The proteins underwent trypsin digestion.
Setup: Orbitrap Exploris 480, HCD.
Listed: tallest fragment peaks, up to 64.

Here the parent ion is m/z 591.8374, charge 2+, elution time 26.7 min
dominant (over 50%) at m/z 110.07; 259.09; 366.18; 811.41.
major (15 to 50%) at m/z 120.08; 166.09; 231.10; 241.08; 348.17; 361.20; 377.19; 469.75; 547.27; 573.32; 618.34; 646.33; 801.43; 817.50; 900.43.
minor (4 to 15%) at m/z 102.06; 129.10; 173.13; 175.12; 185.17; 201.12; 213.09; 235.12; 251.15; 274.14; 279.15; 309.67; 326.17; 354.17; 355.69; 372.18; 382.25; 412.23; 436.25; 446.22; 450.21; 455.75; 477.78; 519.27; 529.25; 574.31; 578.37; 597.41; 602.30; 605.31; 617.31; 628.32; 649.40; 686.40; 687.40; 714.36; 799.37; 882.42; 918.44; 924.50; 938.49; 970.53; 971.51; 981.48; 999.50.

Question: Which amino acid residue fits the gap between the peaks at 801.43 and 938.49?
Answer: Gap of 137.06 observed, consistent with residue mass 137.06 for histidine (H).

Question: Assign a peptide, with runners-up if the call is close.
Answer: DIHPAAPVHLL
Confidence: 99%
Runners-up: none

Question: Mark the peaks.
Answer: 110.07 (imm(H)) | 201.12 (a(2)) | 348.17 (b(3)-H2O) | 366.18 (b(3)) | 377.19 (internal HPAA) | 382.25 (y(3)) | 469.75 (b(9)++) | 477.78 (y(9)++) | 573.32 (internal PAAPVH) | 578.37 (y(5)) | 605.31 (b(6)) | 649.40 (y(6)) | 801.43 (b(8)) | 817.50 (y(8)) | 938.49 (b(9))

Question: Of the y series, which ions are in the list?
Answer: y3, y5, y6, y8 and y9.

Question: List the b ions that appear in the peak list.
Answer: b3, b6, b8 and b9.

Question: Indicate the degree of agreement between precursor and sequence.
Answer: The calculated value is m/z 591.8351, and the resulting error is +3.8 ppm.